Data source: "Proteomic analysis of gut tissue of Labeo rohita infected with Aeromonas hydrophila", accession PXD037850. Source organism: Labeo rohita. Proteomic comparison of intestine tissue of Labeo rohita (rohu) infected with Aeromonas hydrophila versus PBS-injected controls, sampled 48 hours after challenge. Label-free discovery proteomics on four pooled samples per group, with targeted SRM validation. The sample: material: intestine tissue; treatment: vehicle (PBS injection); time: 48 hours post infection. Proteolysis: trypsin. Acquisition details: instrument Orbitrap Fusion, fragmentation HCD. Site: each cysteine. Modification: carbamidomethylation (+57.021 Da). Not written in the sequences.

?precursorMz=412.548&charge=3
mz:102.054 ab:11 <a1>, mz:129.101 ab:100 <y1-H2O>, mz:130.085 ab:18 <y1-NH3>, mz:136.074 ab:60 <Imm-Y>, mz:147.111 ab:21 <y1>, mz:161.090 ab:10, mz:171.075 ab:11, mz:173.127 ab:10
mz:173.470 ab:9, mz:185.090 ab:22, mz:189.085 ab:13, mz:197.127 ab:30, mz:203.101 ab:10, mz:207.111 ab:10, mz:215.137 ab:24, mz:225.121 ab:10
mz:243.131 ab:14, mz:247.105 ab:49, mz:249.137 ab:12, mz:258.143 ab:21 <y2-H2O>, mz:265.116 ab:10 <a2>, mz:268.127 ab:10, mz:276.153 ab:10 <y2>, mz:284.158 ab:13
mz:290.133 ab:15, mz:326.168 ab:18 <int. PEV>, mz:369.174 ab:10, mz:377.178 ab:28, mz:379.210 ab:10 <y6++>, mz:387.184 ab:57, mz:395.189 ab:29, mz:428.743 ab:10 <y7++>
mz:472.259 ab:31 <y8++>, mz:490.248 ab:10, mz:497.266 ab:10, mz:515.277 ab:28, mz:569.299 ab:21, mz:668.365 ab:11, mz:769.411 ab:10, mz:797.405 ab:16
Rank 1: EYSVRPEVEK, firm, 99%
PTMs: none
Formula: C54H86N14O19
Intensity explained: 39%
Bonds covered: 5 of 9
From protein: ES1 mitochondrial-like protein (ROHU_006021, A0A498MZM5)
Protein's organism: Labeo rohita
Neutral mass: 1234.622 Da
Order not fixed by the main ion series: E1-Y2, R5-V8